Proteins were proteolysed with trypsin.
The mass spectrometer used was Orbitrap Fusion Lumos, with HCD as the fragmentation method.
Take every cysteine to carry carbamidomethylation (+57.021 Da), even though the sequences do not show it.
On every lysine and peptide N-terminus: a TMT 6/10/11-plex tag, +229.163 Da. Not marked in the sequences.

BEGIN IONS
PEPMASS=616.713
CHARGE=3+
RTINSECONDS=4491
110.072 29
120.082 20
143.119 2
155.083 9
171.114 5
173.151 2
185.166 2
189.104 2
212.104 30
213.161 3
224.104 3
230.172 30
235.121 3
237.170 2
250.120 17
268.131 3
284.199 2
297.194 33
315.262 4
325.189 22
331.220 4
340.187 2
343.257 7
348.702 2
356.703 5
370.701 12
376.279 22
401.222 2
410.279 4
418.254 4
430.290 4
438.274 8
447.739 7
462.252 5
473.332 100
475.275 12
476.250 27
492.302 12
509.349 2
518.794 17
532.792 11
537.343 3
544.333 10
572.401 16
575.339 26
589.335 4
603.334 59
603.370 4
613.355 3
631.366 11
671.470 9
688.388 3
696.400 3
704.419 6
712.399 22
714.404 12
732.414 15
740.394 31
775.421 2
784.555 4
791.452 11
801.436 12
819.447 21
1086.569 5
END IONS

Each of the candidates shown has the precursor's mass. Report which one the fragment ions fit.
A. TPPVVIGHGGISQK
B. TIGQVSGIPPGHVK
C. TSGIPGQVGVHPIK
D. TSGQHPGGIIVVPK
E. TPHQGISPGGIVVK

Answer: D (TSGQHPGGIIVVPK).

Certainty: 99%
Marked peaks:
376.279 → y1
473.332 → y2
237.170 → y2²⁺
572.401 → y3
671.470 → y4
784.555 → y5
331.220 → b1
418.254 → b2
475.275 → b3
603.334 → b4
740.394 → b5
370.701 → b5²⁺
447.739 → b7²⁺
476.250 → b8²⁺
532.792 → b9²⁺
589.335 → b10²⁺
575.339 → a4
712.399 → a5
143.119 → internal-GI-CO
155.083 → internal-PG
171.114 → internal-GI
185.166 → internal-IV-CO
212.104 → internal-PGG
213.161 → internal-IV
235.121 → internal-HP
284.199 → internal-GII
325.189 → internal-PGGI
438.274 → internal-PGGII
537.343 → internal-PGGIIV
110.072 → H immonium
230.172 → intact tag